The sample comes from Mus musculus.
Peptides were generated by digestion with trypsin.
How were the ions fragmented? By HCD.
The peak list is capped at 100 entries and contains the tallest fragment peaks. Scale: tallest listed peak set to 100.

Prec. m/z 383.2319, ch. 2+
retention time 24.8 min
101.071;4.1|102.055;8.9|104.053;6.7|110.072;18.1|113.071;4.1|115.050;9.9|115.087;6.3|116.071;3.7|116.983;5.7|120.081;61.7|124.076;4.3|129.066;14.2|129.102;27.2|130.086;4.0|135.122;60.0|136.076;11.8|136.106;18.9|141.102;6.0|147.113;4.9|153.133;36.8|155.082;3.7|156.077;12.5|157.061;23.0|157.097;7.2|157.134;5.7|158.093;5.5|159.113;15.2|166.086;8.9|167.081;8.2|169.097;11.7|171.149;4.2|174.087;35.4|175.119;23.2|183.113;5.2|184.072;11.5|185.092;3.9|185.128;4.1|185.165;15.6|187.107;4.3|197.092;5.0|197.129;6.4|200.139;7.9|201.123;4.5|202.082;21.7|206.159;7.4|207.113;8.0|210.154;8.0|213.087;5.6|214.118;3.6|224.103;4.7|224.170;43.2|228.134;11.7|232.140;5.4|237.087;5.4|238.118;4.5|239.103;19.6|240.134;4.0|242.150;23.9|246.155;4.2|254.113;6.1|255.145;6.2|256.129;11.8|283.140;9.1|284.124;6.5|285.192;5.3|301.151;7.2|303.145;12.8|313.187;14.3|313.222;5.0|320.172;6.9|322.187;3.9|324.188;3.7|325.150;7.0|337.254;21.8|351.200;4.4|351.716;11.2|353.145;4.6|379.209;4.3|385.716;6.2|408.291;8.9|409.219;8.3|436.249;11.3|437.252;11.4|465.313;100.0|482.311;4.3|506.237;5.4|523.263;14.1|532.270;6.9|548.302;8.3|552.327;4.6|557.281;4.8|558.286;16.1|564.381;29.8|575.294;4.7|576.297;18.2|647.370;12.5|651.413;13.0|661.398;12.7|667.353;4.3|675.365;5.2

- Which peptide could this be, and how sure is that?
  TAQQIAK[+6.0201] (confidence 95%)

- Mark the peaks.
  465.31  y(4)
135.12  y(1)-H2O
224.17  y(2)
153.13  y(1)
337.25  y(3)
136.11  y(1)-NH3
313.19  internal-QIA
283.14  b(3)-H2O
206.16  y(2)-H2O
301.15  b(3)
284.12  b(3)-NH3
101.07  imm. Q
155.08  b(2)-H2O

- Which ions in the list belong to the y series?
  y1, y2, y3 and y4.

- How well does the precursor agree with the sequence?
  Calculation gives m/z 383.2317, hence an error of +0.6 ppm.